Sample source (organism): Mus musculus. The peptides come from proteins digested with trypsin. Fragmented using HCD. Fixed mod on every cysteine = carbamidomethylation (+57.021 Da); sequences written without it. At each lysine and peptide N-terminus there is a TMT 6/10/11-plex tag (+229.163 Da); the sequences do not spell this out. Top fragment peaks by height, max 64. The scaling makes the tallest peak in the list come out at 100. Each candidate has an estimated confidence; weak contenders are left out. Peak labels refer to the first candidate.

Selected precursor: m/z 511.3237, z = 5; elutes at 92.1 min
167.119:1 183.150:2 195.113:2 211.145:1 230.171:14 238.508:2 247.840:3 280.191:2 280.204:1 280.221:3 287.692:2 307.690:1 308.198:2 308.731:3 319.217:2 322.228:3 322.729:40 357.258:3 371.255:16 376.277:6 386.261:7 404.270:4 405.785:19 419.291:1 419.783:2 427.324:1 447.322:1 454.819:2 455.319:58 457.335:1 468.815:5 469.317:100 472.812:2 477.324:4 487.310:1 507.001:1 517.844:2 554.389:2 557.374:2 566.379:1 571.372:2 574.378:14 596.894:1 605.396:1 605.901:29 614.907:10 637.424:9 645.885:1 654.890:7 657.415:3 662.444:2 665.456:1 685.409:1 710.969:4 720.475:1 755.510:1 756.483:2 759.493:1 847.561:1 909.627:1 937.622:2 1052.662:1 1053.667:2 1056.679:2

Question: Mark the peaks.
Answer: y1 +K (376.277) | y2 +T (477.324) | y3 +P (574.378) | y3++ (287.692) | y7++ (654.890) | b2++ +KG (322.729) | b3++ +P (371.255) | b4++ +P (419.783) | b5 +V (937.622) | b5++ (469.317) | b6++ +P (517.844) | y4-H3PO4 (657.415) | y5-H3PO4 (756.483) | y6-H3PO4++ (557.374) | y7-H3PO4++ (605.901) | y7-H2O++ (645.885) | y9-H3PO4++ (710.969) | y10-H3PO4++ (759.493) | a5 (909.627) | internal PP-CO (167.119) | internal PL-CO (183.150) | internal PP (195.113) | internal PL (211.145) | internal PPL (308.198) | internal PK-CO (427.324) | internal PK (455.319) | internal KV (457.335) | internal PKV (554.389) | internal PLPK (665.456) | cleaved tag (230.171)

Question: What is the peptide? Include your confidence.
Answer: KGPPVPPLPKVT[+79.9663]PTK
Chance of being right: 99%
Other candidates: -

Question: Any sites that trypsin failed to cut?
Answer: Yes, 2; the enzyme did not cut after K1 and K10.